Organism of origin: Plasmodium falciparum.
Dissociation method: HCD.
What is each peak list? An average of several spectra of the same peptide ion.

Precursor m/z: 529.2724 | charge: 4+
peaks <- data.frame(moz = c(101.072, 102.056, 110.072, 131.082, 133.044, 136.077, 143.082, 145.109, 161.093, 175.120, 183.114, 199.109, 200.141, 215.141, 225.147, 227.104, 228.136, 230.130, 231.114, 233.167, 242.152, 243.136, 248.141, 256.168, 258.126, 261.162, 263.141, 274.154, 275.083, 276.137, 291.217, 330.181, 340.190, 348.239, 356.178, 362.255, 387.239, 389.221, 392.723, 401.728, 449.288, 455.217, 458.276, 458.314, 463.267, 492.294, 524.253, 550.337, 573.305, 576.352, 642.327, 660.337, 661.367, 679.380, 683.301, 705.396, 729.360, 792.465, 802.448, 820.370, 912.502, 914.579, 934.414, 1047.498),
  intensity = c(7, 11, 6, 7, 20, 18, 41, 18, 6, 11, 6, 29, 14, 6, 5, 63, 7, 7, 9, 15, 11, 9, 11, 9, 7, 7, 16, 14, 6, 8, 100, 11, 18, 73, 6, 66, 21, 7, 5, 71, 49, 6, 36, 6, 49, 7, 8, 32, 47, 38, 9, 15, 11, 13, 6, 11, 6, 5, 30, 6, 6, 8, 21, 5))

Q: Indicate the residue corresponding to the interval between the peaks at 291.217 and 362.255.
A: Gap: 71.038 | Match: alanine (A) | Residue mass: 71.037

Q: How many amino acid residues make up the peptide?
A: Number of residues: 16.

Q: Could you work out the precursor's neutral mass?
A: Computed: 2113.060 Da. Method: (m/z − 1.00728) × 4.

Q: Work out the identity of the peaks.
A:
- y1 +K(itraq4), 291.217
- y2 +A, 362.255
- y3 +S, 449.288
- y3^2+, 225.147
- y4 +T, 550.337
- y5 +E, 679.380
- y5^2+, 340.190
- y6 +L, 792.465
- b1 +(itraq4)-E, 274.154
- b2 +L, 387.239
- b3 +A, 458.276
- b4 +D, 573.305
- b5 +S, 660.337
- b6 +C(cam), 820.370
- b7 +N, 934.414
- b8 +I, 1047.498
- y5-H2O, 661.367
- b5-H2O, 642.327
- int(IQF), 389.221
- immonium Q, 101.072
- immonium E, 102.056
- immonium C(cam), 133.044
- tag ion, 145.109

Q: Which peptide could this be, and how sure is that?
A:
1) (itraq4)-ELADSC(cam)NIQFLETSAK(itraq4) [very high, 99%]

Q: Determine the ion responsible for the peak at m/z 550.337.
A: Ion y4 is the peak at m/z 550.337: the last 4 residues (TSAK), charge 1+.

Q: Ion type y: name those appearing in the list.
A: y1, y2, y3, y4, y5 and y6.

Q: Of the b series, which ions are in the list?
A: b1, b2, b3, b4, b5, b6, b7 and b8.